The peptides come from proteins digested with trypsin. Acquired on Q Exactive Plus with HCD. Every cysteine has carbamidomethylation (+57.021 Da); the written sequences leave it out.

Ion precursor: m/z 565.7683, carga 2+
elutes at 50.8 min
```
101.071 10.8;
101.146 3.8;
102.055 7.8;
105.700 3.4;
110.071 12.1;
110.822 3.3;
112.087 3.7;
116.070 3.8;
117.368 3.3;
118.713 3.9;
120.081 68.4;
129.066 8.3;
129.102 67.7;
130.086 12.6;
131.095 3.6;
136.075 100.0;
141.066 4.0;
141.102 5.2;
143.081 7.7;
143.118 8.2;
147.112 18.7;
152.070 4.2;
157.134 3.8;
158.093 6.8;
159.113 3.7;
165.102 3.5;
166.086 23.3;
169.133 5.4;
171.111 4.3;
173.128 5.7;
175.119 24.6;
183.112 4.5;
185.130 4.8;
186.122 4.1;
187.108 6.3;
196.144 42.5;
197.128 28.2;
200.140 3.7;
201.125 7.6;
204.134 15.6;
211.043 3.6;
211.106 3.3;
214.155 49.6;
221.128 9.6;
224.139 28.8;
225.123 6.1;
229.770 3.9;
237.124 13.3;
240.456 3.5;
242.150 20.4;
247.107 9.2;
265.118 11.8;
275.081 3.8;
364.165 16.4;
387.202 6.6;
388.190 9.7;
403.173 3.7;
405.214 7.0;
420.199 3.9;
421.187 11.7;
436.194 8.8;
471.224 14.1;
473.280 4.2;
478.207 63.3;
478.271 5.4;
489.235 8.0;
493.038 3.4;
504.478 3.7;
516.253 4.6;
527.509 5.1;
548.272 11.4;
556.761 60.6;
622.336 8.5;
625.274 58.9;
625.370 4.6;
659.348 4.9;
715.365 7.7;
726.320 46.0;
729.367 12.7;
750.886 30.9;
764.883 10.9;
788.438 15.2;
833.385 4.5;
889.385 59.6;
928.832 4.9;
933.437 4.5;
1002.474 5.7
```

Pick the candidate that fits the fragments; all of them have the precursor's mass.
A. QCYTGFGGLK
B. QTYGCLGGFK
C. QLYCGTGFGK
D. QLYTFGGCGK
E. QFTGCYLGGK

D, namely QLYTFGGCGK.

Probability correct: 99%
What each peak is: {"y1 +K": 147.112, "y2 +G": 204.134, "y3 +C": 364.165, "y4 +G": 421.187, "y5 +G": 478.207, "y6 +F": 625.274, "y7 +T": 726.320, "y8 +Y": 889.385, "y9 +L": 1002.474, "b2 +QL": 242.150, "b3 +Y": 405.214, "y1-H2O": 129.102, "y1-NH3": 130.086, "y2-H2O": 186.122, "y2-NH3": 187.108, "y4-H2O": 403.173, "y8-H2O 2+": 436.194, "b2-H2O": 224.139, "b2-NH3": 225.123, "b3-H2O": 387.202, "b3-NH3": 388.190, "b4-NH3": 489.235, "a1": 101.071, "a2": 214.155, "prec-H2O 2+": 556.761, "int(YT-CO)": 237.124, "int(YT-H2O)": 247.107, "int(YT)": 265.118, "int(GGC)": 275.081, "Imm-F": 120.081, "Imm-Y": 136.075}